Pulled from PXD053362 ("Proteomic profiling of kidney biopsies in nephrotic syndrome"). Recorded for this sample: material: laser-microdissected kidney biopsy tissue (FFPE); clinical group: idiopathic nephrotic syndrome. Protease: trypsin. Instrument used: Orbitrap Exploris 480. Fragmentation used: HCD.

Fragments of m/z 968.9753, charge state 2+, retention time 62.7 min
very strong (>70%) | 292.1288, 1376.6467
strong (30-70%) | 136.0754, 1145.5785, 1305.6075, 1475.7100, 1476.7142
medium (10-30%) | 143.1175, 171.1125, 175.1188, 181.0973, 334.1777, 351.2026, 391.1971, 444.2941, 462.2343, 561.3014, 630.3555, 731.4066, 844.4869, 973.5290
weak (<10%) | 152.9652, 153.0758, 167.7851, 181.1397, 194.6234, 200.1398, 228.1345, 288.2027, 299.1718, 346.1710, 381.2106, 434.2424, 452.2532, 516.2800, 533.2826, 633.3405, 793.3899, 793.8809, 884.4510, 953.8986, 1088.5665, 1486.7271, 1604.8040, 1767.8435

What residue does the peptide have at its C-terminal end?
Arginine, R.

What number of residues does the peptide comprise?
Its length is 18 residues.

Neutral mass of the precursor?
Using (m/z − 1.00728) × 2, the mass is 1935.936 Da.

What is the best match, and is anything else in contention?
AVYQVAC[Carbamidomethyl]GDELTGEGVIR
Assignment confidence: 0.99
Competing matches: none

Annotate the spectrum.
136.0754 [immonium Y]; 143.1175 [a2]; 171.1125 [b2]; 175.1188 [y1]; 200.1398 [internal QV-CO]; 228.1345 [internal QV]; 288.2027 [y2]; 292.1288 [internal YQ]; 299.1718 [internal QVA]; 334.1777 [b3]; 391.1971 [internal VYQ]; 434.2424 [a4]; 444.2941 [y4]; 462.2343 [b4]; 561.3014 [b5]; 630.3555 [y6]; 731.4066 [y7]; 793.3899 [y15-H2O(2+)]; 793.8809 [y15-NH3(2+)]; 844.4869 [y8]; 973.5290 [y9]; 1088.5665 [y10]; 1145.5785 [y11]; 1305.6075 [y12]; 1376.6467 [y13]; 1475.7100 [y14]; 1476.7142 [y14 iso1]

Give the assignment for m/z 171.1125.
The annotation at m/z 171.1125 is b2, which stands for the first 2 residues (AV), charge 1+.

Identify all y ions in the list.
y1, y2, y4, y6, y7, y8, y9, y10, y11, y12, y13 and y14.

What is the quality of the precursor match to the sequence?
With a calculated m/z of 968.9753, the error comes to 0.0 ppm.